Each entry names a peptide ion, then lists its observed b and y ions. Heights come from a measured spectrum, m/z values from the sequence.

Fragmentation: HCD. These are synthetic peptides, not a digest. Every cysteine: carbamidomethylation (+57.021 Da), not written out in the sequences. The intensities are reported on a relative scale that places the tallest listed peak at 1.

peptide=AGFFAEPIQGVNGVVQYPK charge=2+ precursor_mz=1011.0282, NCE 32
147.11/0.05 <y1>
244.17/0.33 <y2>
276.13/0.32 <b3>
407.23/0.18 <y3>
423.20/0.18 <b4>
494.24/0.16 <b5>
535.29/0.13 <y4>
594.82/0.03 <y11²⁺>
623.28/0.12 <b6>
634.36/0.23 <y5>
699.89/0.13 <y13²⁺>
720.34/0.02 <b7>
790.45/0.14 <y7>
833.42/0.03 <b8>
904.49/0.21 <y8>
975.51/0.04 <y18²⁺>
1003.56/0.05 <y9>
1060.58/0.37 <y10>
1188.64/0.20 <y11>
1301.72/0.08 <y12>
1398.77/1.00 <y13>
1527.82/0.11 <y14>
1598.85/0.08 <y15>

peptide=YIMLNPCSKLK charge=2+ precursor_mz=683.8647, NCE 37
147.11/0.16 <y1>
260.20/0.11 <y2>
277.15/1.00 <b2>
366.71/0.05 <y6²⁺>
388.29/0.07 <y3>
408.20/0.18 <b3>
475.32/0.15 <y4>
521.28/0.02 <b4>
545.79/0.03 <y9²⁺>
635.35/0.07 <y5>
732.41/0.90 <y6>
846.45/0.34 <y7>
959.53/0.19 <y8>
1090.57/0.42 <y9>
1203.66/0.02 <y10>

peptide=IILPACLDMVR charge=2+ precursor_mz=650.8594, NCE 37
175.12/0.30 <y1>
227.18/0.65 <b2>
405.23/0.21 <y3>
481.23/0.25 <y8²⁺>
520.25/0.07 <y4>
633.34/0.06 <y5>
793.37/0.23 <y6>
864.41/0.32 <y7>
961.46/1.00 <y8>
1074.54/0.21 <y9>

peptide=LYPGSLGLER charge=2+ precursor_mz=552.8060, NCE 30
175.12/0.02 <y1>
277.15/0.06 <b2>
304.16/0.01 <y2>
414.73/1.00 <y8²⁺>
417.25/0.01 <y3>
474.27/0.09 <y4>
496.26/0.03 <y9²⁺>
518.26/0.01 <b5>
587.35/0.04 <y5>
674.38/0.08 <y6>
731.40/0.16 <y7>
828.46/0.51 <y8>
991.52/0.01 <y9>

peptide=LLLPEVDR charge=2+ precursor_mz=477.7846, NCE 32
175.12/0.13 <y1>
227.18/0.60 <b2>
308.16/0.40 <y5²⁺>
340.26/0.02 <b3>
364.70/0.10 <y6²⁺>
389.21/0.06 <y3>
518.26/0.06 <y4>
615.31/1.00 <y5>
728.39/0.33 <y6>
841.48/0.05 <y7>

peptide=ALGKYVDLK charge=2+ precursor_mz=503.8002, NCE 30
147.11/0.30 <y1>
185.13/0.19 <b2>
242.15/0.03 <b3>
260.20/1.00 <y2>
370.24/0.05 <b4>
375.22/0.09 <y3>
383.23/0.03 <y6²⁺>
411.74/0.24 <y7²⁺>
468.28/0.21 <y8²⁺>
474.29/0.07 <y4>
533.31/0.08 <b5>
632.38/0.08 <b6>
637.36/0.30 <y5>
747.40/0.50 <b7>
765.45/0.06 <y6>
822.47/0.72 <y7>
860.49/0.05 <b8>
935.56/0.03 <y8>

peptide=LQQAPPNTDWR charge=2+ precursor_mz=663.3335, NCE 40
175.12/0.89 <y1>
242.15/0.64 <b2>
361.20/1.00 <y2>
370.21/0.26 <b3>
443.21/0.20 <y7²⁺>
476.23/0.06 <y3>
691.32/0.11 <y5>
788.37/0.21 <y6>
885.42/0.75 <y7>
956.46/0.25 <y8>
1084.52/0.10 <y9>

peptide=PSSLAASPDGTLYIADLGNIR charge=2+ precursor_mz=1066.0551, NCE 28
175.12/0.07 <y1>
185.09/0.07 <b2>
272.12/0.20 <b3>
288.20/0.03 <y2>
385.21/0.25 <b4>
402.25/0.03 <y3>
456.25/0.36 <b5>
459.27/0.14 <y4>
527.28/0.38 <b6>
572.35/0.39 <y5>
614.31/0.39 <b7>
687.38/0.15 <y6>
711.37/0.01 <b8>
758.42/0.25 <y7>
759.40/0.16 <y14²⁺>
802.92/0.04 <y15²⁺>
826.39/0.08 <b9>
871.50/0.16 <y8>
984.46/0.03 <b11>
1034.56/0.23 <y9>
1097.55/0.03 <b12>
1147.65/0.12 <y10>
1248.69/0.04 <y11>
1260.61/0.03 <b13>
1305.72/0.22 <y12>
1373.69/0.03 <b14>
1420.74/0.05 <y13>
1444.73/0.02 <b15>
1517.80/1.00 <y14>
1559.76/0.04 <b16>
1604.83/0.42 <y15>
1675.86/0.23 <y16>
1746.90/0.12 <y17>

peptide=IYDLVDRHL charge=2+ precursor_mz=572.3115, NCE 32
132.10/0.02 <y1>
269.16/0.06 <y2>
277.15/0.11 <b2>
320.18/0.01 <y5²⁺>
376.72/0.06 <y6²⁺>
392.18/0.32 <b3>
425.26/0.15 <y3>
434.24/0.05 <y7²⁺>
505.27/0.02 <b4>
506.76/0.05 <b8²⁺>
515.77/0.24 <y8²⁺>
540.29/0.24 <y4>
639.36/0.39 <y5>
719.36/0.01 <b6>
752.44/0.41 <y6>
867.47/1.00 <y7>
875.46/0.04 <b7>
1012.52/0.04 <b8>
1030.53/0.43 <y8>

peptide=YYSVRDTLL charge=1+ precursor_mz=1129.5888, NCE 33
245.19/0.05 <y2>
327.13/0.36 <b2>
414.17/0.54 <b3>
513.23/0.07 <b4>
617.36/0.15 <y5>
669.34/0.73 <b5>
716.43/0.17 <y6>
784.36/1.00 <b6>
803.46/0.16 <y7>
885.41/0.32 <b7>
966.53/0.10 <y8>
998.49/0.60 <b8>

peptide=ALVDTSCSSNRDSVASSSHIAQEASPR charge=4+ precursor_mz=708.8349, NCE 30
175.12/0.01 <y1>
185.13/0.39 <b2>
272.17/0.02 <y2>
284.20/0.05 <b3>
359.20/0.04 <y3>
399.22/0.01 <b4>
430.24/0.06 <y4>
500.27/0.01 <b5>
504.76/0.07 <y9²⁺>
548.28/0.02 <y10²⁺>
559.28/0.03 <y5>
591.80/0.03 <y11²⁺>
635.31/0.05 <y12²⁺>
637.98/0.01 <y18³⁺>
666.99/0.02 <y19³⁺>
670.83/0.06 <y13²⁺>
687.34/0.08 <y6>
696.00/0.06 <y20³⁺>
749.35/0.15 <y21³⁺>
758.38/0.35 <y7>
763.88/0.04 <y15²⁺>
778.36/0.23 <y22³⁺>
812.04/0.47 <y23³⁺>
821.40/0.01 <y16²⁺>
825.38/0.01 <b24³⁺>
850.38/0.97 <y24³⁺>
871.46/0.17 <y8>
883.40/1.00 <y25³⁺>
921.10/0.01 <y26³⁺>
981.43/0.04 <b19²⁺>
1008.52/0.04 <y9>
1095.55/0.03 <y10>
1167.03/0.01 <y22²⁺>

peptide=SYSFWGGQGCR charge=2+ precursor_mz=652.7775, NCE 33
175.12/0.06 <y1>
251.10/0.30 <b2>
335.15/0.03 <y2>
338.13/0.17 <b3>
392.17/0.11 <y3>
410.68/0.06 <y7²⁺>
484.21/0.01 <y8²⁺>
485.20/0.01 <b4>
520.23/0.04 <y4>
577.25/0.17 <y5>
634.27/1.00 <y6>
671.28/0.03 <b5>
728.30/0.01 <b6>
785.33/0.01 <b7>
820.35/0.72 <y7>
967.42/0.23 <y8>
1054.45/0.44 <y9>

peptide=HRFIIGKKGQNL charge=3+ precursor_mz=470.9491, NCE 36
132.10/0.45 <y1>
147.59/0.09 <b2²⁺>
221.12/0.31 <b3²⁺>
277.66/0.46 <b4²⁺>
294.17/0.34 <b2>
334.21/0.11 <b5²⁺>
426.76/0.19 <b7²⁺>
441.24/0.37 <b3>
519.32/0.12 <b9²⁺>
554.32/1.00 <b4>
667.40/0.20 <b5>
724.43/0.18 <b6>
744.44/0.32 <y7>
852.52/0.27 <b7>

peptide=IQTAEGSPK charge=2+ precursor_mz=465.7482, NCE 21
242.15/0.57 <b2>
343.20/0.08 <b3>
409.21/0.11 <y8²⁺>
517.26/0.06 <y5>
543.28/0.08 <b5>
588.30/0.10 <y6>
689.35/1.00 <y7>
817.41/0.11 <y8>